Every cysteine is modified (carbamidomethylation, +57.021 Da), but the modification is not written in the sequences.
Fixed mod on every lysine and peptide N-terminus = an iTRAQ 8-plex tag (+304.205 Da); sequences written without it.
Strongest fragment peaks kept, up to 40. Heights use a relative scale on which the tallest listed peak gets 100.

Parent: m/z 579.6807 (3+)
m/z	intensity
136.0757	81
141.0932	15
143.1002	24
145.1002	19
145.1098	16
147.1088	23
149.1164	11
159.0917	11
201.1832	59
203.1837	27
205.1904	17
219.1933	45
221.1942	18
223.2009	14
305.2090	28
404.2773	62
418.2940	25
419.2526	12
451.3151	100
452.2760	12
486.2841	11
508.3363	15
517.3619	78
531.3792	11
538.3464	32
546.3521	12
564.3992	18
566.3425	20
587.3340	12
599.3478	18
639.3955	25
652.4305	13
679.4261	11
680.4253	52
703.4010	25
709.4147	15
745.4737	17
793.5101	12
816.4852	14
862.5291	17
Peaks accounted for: 451.32 (y(1)); 538.35 (y(2)); 639.40 (y(3)); 404.28 (b(1)); 517.36 (b(2)); 680.43 (b(3)); 793.51 (b(4)); 862.53 (b(5)-18); 652.43 (a(3)); 136.08 (imm. Y); 305.21 (intact tag)
Best hit: VLYLSAFTSK - 99%
Mods: only the fixed ones | Formula: C68[13C]14H133N17[15N]2O21 | Theoretical neutral mass: 1736.0334 Da | Precursor mass error: -7.5 ppm | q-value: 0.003 | Neutral mass: 1736.020 Da | Order taken from the database: S5-F7

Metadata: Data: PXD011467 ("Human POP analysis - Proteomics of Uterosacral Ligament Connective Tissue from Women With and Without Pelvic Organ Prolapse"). Sample species: Homo sapiens. Conditions of this sample: material: uterosacral ligament connective tissue. Enzyme used for proteolysis: trypsin. What were the spectra measured on? Q Exactive.